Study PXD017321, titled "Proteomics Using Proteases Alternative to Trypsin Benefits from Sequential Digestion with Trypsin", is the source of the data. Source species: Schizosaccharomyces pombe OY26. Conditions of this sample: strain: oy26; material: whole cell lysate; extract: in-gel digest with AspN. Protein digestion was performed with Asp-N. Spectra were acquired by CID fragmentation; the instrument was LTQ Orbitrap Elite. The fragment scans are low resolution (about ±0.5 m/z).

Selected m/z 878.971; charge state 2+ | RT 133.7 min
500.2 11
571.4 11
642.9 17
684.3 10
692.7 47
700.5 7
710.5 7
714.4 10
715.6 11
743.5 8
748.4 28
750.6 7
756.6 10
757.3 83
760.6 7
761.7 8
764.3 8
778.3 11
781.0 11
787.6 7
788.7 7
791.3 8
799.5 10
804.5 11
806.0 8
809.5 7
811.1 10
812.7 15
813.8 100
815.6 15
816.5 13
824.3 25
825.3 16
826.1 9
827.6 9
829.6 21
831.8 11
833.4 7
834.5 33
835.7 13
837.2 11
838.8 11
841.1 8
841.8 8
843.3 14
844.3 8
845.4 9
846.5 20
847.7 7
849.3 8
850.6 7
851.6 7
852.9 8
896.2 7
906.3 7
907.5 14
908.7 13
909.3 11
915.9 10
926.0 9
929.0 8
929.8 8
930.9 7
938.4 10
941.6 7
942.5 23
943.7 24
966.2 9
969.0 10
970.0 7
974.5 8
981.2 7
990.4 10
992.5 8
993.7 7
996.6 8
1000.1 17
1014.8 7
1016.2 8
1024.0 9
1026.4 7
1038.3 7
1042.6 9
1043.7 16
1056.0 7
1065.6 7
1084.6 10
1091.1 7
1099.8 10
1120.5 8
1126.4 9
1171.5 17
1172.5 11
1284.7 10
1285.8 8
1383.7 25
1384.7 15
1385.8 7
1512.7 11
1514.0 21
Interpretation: DELAASQNITQIVEIL
Estimated confidence: 90%
Next best: none
Molecular formula: C76H129N19O28
Matched intensity: 17%
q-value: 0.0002
Taxon: Schizosaccharomyces pombe
Precursor neutral mass: 1755.927 Da
Order taken from the database: D1-A5, S6-Q7, E14-L16
Assignments: 714.4 is y6 | 815.6 is y7 | 1042.6 is y9 | 500.2 is b5 | 715.6 is b7 | 829.6 is b8 | 942.5 is b9 | 1043.7 is b10 | 1171.5 is b11 | 1284.7 is b12 | 1383.7 is b13 | 1512.7 is b14 or y14 | 1172.5 is b11 13C | 1285.8 is b12 13C | 1384.7 is b13 13C